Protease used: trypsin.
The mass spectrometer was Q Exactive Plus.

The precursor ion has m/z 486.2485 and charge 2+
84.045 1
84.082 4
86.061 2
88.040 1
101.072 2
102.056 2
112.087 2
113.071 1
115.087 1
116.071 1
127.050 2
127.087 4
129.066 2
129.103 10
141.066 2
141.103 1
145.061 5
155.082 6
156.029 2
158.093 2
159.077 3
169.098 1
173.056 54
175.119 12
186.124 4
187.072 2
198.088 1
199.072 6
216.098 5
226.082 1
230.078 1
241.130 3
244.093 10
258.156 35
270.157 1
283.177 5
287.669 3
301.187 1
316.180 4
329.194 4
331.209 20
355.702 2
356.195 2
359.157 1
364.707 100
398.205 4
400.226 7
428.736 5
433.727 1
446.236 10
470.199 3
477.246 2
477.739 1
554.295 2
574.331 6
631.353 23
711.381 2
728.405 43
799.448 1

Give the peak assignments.
175.119	y_1+ +R
331.209	y_3+ +GV
446.236	y_4+ +D
574.331	y_5+ +K
287.669	y_5++
631.353	y_6+ +G
316.180	y_6++
728.405	y_7+ +P
364.707	y_7++
799.448	y_8+ +A
400.226	y_8++
428.736	y_9++ +G
173.056	b_2+ +DG
244.093	b_3+ +A
158.093	y_1-NH3+
711.381	y_7-NH3+
355.702	y_7-H2O++
356.195	y_7-NH3++
226.082	b_3-H2O+
88.040	a_1+
145.061	a_2+
216.098	a_3+
477.246	precursor-H2O++
477.739	precursor-NH3++
101.072	int(GA-CO)
127.087	int(PG-CO)
129.066	int(GA)
141.103	int(AP-CO)
155.082	int(PG)
169.098	int(AP)
186.124	int(GK)
283.177	int(PGK)
398.205	int(PGKD)
554.295	int(PGKDGV)
84.082	Imm-K-NH3
112.087	Imm-R-NH3

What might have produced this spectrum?
DGAPGKDGVR
Estimated confidence: 0.99
Close rivals: none